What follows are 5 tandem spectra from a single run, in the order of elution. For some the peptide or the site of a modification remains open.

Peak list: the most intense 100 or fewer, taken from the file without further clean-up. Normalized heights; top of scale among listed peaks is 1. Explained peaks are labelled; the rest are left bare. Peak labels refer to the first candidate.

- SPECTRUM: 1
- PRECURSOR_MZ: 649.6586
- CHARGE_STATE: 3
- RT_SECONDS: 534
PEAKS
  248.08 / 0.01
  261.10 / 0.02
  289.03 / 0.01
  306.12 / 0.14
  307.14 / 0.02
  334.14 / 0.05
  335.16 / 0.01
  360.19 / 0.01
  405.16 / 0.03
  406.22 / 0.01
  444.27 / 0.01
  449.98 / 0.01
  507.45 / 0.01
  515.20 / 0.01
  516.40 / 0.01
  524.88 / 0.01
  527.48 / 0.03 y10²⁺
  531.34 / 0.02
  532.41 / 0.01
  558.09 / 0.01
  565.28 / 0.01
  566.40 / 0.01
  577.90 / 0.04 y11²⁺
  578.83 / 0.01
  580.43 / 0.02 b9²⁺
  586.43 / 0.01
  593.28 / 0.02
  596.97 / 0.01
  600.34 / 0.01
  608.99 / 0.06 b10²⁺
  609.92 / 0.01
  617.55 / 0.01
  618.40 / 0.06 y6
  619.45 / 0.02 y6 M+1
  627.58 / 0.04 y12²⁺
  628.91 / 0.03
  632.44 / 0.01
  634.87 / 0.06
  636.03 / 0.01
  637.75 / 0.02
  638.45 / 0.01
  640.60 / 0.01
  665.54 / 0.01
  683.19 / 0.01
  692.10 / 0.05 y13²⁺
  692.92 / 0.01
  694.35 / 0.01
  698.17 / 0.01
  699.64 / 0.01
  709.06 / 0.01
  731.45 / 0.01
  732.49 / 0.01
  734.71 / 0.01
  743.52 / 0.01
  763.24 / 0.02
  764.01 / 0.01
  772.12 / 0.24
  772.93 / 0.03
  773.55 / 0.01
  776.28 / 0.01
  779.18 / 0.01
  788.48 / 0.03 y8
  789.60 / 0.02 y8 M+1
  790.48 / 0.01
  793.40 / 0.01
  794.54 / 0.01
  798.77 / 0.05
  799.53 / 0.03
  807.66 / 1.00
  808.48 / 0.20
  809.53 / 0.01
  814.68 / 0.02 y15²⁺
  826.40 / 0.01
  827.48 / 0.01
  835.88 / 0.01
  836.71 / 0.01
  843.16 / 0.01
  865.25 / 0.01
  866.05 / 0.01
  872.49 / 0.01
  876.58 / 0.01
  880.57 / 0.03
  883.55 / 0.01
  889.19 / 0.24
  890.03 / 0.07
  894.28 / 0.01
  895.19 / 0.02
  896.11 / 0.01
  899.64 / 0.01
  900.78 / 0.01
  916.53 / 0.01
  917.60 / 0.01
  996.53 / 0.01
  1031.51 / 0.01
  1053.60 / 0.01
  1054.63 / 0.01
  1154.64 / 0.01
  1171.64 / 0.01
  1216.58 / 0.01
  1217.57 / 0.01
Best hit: (+57.02)-VYAC(+71.04)EVTHQGLSSPVTK, 30%

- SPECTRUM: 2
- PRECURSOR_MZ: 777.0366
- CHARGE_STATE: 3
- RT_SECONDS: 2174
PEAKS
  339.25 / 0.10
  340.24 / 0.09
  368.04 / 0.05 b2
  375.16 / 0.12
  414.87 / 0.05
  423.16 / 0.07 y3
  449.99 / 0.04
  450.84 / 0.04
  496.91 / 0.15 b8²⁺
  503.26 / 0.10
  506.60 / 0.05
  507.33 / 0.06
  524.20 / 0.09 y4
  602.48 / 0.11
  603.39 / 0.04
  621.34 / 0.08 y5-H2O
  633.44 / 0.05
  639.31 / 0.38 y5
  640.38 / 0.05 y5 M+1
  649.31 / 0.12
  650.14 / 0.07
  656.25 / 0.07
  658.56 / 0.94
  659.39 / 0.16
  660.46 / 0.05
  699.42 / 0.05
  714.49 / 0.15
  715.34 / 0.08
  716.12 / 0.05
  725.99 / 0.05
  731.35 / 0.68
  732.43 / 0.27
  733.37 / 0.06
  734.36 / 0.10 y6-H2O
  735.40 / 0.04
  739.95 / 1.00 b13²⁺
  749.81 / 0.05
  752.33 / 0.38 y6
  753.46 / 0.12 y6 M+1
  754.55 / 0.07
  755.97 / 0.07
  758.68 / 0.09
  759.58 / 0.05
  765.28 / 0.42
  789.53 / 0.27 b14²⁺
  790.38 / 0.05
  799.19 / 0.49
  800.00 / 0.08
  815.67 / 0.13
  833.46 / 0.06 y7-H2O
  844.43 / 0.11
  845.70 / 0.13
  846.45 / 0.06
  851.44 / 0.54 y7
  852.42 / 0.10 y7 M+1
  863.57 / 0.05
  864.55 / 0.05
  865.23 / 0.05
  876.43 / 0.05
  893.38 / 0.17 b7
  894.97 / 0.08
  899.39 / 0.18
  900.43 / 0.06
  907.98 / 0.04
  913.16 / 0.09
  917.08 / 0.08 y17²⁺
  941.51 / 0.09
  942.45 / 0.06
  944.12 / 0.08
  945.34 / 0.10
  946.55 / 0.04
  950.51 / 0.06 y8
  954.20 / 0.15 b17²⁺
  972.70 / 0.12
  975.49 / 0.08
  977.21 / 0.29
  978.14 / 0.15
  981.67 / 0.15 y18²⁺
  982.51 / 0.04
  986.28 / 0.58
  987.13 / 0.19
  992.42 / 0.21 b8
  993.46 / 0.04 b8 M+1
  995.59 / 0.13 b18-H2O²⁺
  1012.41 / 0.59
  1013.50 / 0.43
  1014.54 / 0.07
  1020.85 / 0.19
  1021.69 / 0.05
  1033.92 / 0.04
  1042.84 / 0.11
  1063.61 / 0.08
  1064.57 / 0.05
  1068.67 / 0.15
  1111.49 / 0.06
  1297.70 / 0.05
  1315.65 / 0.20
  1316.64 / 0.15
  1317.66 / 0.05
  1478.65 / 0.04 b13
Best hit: (+57.02)-FYEGPELVADSNVVLDTTM(+15.99)R, 65%

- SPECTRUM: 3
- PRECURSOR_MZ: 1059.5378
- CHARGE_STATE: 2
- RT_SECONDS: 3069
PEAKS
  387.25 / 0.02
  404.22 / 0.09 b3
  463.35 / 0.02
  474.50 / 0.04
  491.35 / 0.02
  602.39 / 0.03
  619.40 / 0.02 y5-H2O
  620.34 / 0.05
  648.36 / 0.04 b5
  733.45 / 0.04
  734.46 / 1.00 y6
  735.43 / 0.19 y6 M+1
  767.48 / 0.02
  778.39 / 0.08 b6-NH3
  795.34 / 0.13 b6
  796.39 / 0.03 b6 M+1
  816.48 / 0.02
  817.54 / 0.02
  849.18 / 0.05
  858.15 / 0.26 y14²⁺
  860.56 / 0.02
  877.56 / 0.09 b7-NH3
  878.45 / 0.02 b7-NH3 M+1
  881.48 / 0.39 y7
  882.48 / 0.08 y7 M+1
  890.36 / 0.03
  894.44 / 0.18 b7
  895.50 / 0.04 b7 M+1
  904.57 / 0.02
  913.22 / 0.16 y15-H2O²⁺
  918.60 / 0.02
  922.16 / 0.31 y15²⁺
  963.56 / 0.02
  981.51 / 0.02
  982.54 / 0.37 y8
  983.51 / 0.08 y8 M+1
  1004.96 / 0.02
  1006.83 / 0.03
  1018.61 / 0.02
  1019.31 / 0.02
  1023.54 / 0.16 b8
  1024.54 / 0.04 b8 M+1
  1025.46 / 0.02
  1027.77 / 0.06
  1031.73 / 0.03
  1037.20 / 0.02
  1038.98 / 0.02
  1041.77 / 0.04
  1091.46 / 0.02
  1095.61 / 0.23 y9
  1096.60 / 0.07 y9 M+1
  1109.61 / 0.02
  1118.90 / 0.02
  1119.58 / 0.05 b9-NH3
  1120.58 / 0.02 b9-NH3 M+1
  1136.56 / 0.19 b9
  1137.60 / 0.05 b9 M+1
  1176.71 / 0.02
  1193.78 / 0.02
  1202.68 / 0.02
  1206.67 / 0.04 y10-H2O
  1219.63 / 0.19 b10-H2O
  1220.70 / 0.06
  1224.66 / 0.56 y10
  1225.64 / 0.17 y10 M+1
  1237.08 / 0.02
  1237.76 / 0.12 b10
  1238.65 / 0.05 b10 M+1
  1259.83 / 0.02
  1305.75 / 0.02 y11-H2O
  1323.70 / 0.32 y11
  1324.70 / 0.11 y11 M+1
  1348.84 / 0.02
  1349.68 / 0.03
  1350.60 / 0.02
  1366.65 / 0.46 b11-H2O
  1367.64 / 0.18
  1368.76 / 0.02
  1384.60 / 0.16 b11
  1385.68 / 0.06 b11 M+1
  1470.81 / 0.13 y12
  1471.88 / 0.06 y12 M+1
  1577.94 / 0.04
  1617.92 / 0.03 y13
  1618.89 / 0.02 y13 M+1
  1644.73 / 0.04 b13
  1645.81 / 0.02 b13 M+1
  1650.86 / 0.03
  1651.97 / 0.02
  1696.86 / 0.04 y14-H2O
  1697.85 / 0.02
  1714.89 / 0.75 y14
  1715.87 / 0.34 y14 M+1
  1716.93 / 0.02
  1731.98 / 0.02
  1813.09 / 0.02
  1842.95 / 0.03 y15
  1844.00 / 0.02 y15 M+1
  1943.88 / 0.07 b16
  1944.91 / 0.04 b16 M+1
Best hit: (+57.02)-AFQPFFVELTM(+15.99)PYSVIR, 70%

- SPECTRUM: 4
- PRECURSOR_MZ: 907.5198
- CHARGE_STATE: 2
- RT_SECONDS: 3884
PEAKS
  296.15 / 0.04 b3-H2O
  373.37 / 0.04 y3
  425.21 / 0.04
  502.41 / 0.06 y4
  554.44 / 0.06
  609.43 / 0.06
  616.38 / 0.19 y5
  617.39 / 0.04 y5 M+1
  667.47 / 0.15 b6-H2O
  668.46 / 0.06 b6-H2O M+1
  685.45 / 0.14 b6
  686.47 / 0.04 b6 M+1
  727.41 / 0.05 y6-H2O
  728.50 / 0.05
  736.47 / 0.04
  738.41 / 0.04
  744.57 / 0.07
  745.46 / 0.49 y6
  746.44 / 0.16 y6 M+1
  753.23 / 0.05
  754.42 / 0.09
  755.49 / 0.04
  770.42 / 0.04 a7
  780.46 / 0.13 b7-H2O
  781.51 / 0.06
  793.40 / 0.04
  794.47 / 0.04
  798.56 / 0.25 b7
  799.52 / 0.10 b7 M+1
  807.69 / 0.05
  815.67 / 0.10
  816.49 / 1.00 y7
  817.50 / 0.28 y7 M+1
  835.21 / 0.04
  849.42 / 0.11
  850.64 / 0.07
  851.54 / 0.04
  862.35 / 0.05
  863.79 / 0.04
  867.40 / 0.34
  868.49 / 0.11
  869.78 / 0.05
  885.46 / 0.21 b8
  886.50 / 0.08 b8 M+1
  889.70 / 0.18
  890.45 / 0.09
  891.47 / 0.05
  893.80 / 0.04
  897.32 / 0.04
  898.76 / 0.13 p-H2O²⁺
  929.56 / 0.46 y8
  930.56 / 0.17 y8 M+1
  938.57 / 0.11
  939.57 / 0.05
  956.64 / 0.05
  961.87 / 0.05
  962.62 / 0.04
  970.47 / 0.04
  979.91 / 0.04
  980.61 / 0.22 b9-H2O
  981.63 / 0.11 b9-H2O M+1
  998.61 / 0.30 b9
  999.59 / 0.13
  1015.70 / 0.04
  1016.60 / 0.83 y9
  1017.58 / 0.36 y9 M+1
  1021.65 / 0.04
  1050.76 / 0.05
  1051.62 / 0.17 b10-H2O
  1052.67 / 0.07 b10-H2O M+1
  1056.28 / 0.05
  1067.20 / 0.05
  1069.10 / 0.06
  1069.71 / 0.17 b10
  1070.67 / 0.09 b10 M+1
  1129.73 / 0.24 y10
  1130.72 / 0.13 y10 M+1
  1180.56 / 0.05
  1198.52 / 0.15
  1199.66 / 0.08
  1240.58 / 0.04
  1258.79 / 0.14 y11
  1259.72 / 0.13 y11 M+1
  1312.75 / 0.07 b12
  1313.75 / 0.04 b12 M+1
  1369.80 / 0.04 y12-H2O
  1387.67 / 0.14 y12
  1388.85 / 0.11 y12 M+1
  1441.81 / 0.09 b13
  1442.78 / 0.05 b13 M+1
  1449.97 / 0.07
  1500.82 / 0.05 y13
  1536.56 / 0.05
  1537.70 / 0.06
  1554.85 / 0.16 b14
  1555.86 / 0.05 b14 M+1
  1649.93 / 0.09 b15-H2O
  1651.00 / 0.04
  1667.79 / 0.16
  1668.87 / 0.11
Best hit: LSLLEELSLAENQ(+0.98)LLK, 85%; LSLLEELSLAEN(+0.98)QLLK, 5%
The fragments leave the site open.
Elemental formula: C81H140N18O28 | Cleavages seen: 12 of 15

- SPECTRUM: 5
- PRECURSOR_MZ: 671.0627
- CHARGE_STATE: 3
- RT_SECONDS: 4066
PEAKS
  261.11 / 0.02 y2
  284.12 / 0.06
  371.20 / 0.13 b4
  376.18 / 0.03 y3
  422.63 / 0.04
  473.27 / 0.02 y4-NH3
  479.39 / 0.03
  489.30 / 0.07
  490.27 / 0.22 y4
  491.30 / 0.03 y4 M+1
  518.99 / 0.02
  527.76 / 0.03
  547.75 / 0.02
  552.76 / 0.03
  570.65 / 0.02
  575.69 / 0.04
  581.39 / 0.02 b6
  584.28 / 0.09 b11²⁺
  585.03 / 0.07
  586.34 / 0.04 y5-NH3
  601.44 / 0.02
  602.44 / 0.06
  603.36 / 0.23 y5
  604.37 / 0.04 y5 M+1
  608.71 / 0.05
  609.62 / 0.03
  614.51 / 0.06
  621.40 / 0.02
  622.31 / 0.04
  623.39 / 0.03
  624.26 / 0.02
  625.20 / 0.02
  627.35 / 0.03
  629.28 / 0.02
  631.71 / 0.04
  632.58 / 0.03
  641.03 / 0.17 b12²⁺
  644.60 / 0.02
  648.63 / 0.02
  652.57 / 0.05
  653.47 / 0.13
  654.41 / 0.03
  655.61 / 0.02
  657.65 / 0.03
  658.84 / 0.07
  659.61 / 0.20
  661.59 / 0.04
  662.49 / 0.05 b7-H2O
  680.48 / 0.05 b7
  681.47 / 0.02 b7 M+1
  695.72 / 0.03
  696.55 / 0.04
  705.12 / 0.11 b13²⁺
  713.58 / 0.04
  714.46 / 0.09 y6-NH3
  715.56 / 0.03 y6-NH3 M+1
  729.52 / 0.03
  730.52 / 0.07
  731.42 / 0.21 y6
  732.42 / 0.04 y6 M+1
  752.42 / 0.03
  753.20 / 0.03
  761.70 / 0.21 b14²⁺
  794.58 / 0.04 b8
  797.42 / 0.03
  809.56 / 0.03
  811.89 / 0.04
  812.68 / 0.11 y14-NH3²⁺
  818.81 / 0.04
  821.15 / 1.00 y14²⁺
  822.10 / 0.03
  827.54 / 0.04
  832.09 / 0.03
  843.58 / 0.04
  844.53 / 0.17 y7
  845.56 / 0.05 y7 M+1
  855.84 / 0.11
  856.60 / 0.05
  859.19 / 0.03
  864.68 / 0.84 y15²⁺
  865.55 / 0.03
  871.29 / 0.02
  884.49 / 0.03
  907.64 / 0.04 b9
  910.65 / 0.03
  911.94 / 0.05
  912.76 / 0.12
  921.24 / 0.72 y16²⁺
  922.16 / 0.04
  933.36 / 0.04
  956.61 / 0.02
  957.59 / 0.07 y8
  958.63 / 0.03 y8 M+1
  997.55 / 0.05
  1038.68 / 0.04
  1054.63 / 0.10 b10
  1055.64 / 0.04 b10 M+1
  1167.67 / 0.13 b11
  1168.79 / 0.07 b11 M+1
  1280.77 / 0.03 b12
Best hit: GLLSPLVNLFILQLNN(+0.98)NK, 60%; GLLSPLVNLFILQLNNN(+0.98)K, 25%; GLLSPLVNLFILQLN(+0.98)NNK, 15%
The fragments leave the site open.

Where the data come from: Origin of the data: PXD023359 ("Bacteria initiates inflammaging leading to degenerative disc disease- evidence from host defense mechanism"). In terms of species, the sample is from Homo sapiens. Sample conditions: clinical group: degenerated disc. Cleaved with trypsin. Instrument used: LTQ Orbitrap Velos. Fragmentation used: CID. Low-resolution MS/MS; allow 0.5 m/z on fragment masses.